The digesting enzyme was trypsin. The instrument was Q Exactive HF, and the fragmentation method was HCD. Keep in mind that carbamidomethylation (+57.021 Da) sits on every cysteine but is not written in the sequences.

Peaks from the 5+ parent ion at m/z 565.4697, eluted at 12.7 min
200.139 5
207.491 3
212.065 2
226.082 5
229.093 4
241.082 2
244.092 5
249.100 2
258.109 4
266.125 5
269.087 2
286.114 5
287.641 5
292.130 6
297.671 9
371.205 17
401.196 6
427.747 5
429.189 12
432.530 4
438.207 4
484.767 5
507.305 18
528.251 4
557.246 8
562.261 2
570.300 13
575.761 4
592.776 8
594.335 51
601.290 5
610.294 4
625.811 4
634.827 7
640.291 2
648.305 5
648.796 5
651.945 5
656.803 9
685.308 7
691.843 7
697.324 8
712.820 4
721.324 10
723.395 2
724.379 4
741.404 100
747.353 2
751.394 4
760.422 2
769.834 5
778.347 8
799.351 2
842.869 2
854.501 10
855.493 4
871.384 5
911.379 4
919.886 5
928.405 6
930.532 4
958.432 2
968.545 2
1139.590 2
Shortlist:
1. YQHQQGGKQEQENEGNNIFSGFKR: 99%
Elemental formula: C120H179N39O41 | Calculated mass: 2822.3121 Da | Share of listed intensity explained: 82% | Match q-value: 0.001 | Observed mass: 2822.312 Da
Interpreted peaks: 507.305 = y4 | 594.335 = y5 +S | 297.671 = y5(2+) | 741.404 = y6 +F | 371.205 = y6(2+) | 854.501 = y7 +I | 427.747 = y7(2+) | 968.545 = y8 +N | 484.767 = y8(2+) | 1139.590 = y10 +GN | 570.300 = y10(2+) | 634.827 = y11(2+) +E | 691.843 = y12(2+) +N | 292.130 = b2 +YQ | 429.189 = b3 +H | 557.246 = b4 +Q | 685.308 = b5 +Q | 799.351 = b7 +GG | 528.251 = b9(2+) +KQ | 592.776 = b10(2+) +E | 656.803 = b11(2+) +Q | 438.207 = b11(3+) | 721.324 = b12(2+) +E | 778.347 = b13(2+) +N | 842.869 = b14(2+) +E | 871.384 = b15(2+) +G | 928.405 = b16(2+) +N | 723.395 = y6-H2O | 724.379 = y6-NH3 | 625.811 = y11-H2O(2+) | 747.353 = y13-H2O(2+) | 712.820 = b12-NH3(2+) | 769.834 = b13-NH3(2+) | 919.886 = b16-NH3(2+) | 401.196 = a3 | 226.082 = internal EN-H2O | 229.093 = internal NN | 244.092 = internal EN | 258.109 = internal QE | 266.125 = internal QH | 286.114 = internal GNN